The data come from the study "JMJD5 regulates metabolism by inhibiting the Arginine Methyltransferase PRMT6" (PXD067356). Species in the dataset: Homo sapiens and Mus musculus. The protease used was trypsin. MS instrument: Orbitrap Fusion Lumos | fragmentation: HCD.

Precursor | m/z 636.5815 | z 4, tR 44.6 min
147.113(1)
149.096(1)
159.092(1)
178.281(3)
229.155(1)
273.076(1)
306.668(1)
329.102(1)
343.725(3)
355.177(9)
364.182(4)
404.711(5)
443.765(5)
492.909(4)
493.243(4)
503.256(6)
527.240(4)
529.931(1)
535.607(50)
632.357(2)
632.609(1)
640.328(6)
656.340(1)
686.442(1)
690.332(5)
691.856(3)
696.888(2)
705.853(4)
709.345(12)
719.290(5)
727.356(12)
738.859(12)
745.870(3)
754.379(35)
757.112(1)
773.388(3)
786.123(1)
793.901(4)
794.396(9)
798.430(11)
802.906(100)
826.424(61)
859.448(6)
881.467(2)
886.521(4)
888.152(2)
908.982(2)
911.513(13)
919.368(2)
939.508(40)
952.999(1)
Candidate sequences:
1. [Gln->pyro-Glu]-QMRQLSVIPPMMFDAEQRRVK | 0.99
Modifications: cyclisation to pyroglutamate on the N-terminus
Monoisotopic mass: 2542.2971 Da
Error: -0.1 ppm
Precursor neutral mass: 2542.297 Da
Residues the ladder does not order: Q1-Q4, M11-D14, A15-E16, Q17-V20
Explained peaks: 147.113 [y1]; 229.155 [y2-17]; 343.725 [y5(2+)]; 355.177 [b6-18(2+)]; 364.182 [b6(2+)]; 404.711 [b7-18(2+)]; 443.765 [y7(2+)]; 503.256 [y12(3+)]; 527.240 [b4]; 535.607 [y13(3+)]; 640.328 [b5]; 686.442 [y5]; 705.853 [y11(2+)]; 709.345 [b6-18]; 719.290 [internal PPMMFD]; 727.356 [b6]; 745.870 [y12-17(2+)]; 754.379 [y12(2+)]; 793.901 [y13-18(2+)]; 794.396 [y13-17(2+)]; 798.430 [a7]; 802.906 [y13(2+)]; 826.424 [b7]; 859.448 [y14(2+)]; 886.521 [y7]; 908.982 [y15(2+)]; 911.513 [a8]; 939.508 [b8]